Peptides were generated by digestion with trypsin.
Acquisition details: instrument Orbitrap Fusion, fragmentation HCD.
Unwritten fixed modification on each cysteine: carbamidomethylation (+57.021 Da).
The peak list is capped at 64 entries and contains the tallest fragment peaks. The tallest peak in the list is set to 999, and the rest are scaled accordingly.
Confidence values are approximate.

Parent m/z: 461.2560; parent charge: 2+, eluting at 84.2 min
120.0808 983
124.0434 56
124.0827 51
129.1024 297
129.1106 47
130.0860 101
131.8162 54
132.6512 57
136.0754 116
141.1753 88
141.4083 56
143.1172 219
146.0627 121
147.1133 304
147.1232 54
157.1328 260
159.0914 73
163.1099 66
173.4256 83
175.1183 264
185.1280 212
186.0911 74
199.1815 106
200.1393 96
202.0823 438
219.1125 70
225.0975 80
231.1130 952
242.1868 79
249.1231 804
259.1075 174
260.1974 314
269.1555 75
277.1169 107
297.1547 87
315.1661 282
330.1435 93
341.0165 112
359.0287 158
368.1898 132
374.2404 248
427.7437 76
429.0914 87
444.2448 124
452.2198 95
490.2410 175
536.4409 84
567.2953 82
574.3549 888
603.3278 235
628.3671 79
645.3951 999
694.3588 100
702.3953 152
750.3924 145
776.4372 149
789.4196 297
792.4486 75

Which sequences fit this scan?
EFALSNLK
Confidence: 0.99

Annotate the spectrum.
120.0808 (Imm-F), 129.1024 (y1-H2O), 130.0860 (y1-NH3), 147.1133 (y1), 157.1328 (internal AL-CO), 185.1280 (internal AL), 202.0823 (internal SN), 219.1125 (internal FA), 242.1868 (y2-H2O), 249.1231 (a2), 259.1075 (b2-H2O), 260.1974 (y2), 277.1169 (b2), 297.1547 (internal LSN-H2O), 315.1661 (internal LSN), 330.1435 (b3-H2O), 374.2404 (y3), 444.2448 (y4-NH3), 574.3549 (y5), 628.3671 (y6-NH3), 645.3951 (y6)

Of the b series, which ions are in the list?
b2.

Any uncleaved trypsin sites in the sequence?
None.

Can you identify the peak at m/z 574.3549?
Peak m/z 574.3549 -> y5: the last 5 residues (LSNLK), charge 1+.

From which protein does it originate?
Probable ATP-dependent RNA helicase DDX23 (DDX23, Q9BUQ8), residues 704 to 711.